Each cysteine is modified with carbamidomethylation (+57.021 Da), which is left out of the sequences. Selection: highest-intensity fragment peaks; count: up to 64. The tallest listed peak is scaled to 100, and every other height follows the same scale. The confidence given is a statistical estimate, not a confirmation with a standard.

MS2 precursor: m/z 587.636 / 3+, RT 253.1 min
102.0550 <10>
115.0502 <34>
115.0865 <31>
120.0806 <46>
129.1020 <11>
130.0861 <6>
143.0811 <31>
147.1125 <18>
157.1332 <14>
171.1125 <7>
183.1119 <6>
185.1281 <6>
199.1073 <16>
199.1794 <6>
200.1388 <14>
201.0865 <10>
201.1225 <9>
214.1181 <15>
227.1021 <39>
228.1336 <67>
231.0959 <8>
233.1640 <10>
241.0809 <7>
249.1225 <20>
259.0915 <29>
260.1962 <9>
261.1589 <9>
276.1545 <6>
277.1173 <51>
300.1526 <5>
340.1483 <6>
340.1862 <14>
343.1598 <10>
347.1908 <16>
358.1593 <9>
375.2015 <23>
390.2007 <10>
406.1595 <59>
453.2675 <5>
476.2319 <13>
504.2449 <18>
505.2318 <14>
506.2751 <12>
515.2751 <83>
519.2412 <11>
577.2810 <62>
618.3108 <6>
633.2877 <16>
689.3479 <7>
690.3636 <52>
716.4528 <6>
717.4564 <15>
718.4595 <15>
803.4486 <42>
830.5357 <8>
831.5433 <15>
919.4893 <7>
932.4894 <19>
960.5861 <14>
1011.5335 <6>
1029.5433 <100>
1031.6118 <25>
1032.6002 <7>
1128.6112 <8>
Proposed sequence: (+43.01)-ALFEEVPELLTEAEK
Confidence: 99%
Calculated mass: 1759.8880 Da
Matched intensity: 79%
Protein: Bifunctional purine biosynthesis protein ATIC (ATIC, P31939)
Position in protein: 510-524
Species: Homo sapiens
Observed mass: 1759.886 Da
Fragment matches: 147.1125 -> y1; 276.1545 -> y2; 347.1908 -> y3; 476.2319 -> y4; 577.2810 -> y5; 690.3636 -> y6; 803.4486 -> y7; 932.4894 -> y8; 1029.5433 -> y9; 515.2751 -> y9++; 1128.6112 -> y10; 115.0502 -> b1; 228.1336 -> b2; 375.2015 -> b3; 504.2449 -> b4; 633.2877 -> b5; 129.1020 -> y1-H2O; 130.0861 -> y1-NH3; 1011.5335 -> y9-H2O; 506.2751 -> y9-H2O++; 200.1388 -> a2; 199.1073 -> internal-PE-CO; 201.0865 -> internal-EA; 227.1021 -> internal-PE; 231.0959 -> internal-TE; 233.1640 -> internal-LF-CO; 241.0809 -> internal-EE-H2O; 249.1225 -> internal-FE-CO; 259.0915 -> internal-EE; 261.1589 -> internal-LF; 277.1173 -> internal-FE; 340.1483 -> internal-EEV-H2O; 340.1862 -> internal-PEL; 358.1593 -> internal-EEV; 390.2007 -> internal-LFE; 406.1595 -> internal-FEE; 453.2675 -> internal-PELL; 505.2318 -> internal-FEEV; 519.2412 -> internal-LFEE; 102.0550 -> imm(E); 120.0806 -> imm(F)

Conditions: Organism of origin: Homo sapiens. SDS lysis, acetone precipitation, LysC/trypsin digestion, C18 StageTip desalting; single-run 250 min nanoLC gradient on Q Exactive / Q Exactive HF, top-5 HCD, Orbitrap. Conditions of this sample: material: cell line; strain: 59M. The proteins had been digested by trypsin. MS2 fragmentation method: HCD.